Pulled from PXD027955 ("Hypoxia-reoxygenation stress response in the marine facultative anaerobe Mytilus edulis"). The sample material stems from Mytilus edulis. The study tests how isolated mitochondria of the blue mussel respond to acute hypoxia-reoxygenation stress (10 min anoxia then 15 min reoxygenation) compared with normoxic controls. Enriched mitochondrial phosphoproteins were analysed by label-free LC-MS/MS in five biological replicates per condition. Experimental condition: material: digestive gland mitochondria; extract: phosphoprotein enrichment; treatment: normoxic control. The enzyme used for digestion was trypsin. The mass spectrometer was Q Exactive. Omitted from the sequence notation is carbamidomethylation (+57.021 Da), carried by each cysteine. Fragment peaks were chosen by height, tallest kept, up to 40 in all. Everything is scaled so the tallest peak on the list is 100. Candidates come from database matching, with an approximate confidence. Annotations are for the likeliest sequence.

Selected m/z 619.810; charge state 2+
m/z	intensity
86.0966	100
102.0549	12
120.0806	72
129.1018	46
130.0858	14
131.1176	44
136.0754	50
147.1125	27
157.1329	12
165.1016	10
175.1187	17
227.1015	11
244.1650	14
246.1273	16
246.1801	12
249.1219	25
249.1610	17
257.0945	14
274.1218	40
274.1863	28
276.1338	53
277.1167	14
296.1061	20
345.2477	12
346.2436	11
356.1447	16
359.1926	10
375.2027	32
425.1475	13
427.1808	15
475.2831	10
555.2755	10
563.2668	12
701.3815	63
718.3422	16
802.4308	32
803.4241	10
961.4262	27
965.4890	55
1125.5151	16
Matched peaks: 86.0966 (Imm-L/I); 701.3815 (y6); 965.4890 (y8); 136.0754 (Imm-Y); 129.1018 (y1-H2O); 274.1218 (b2); 802.4308 (y7); 147.1125 (y1); 246.1273 (a2); 356.1447 (int. PEE); 1125.5151 (y9); 427.1808 (int. PEEA); 130.0858 (y1-NH3); 425.1475 (int. CYT); 102.0549 (Imm-E); 563.2668 (y9^2); 227.1015 (int. PE); 346.2436 (y3); 555.2755 (int. PEEAK); 475.2831 (y4)
Peptide: ICYTPEEAKK, probability 99%
Mods: only the fixed ones
Theoretical neutral mass: 1237.6013 Da
Cleavages seen: 7 of 9
Stretches of unproven order: P5-E6, A8-K9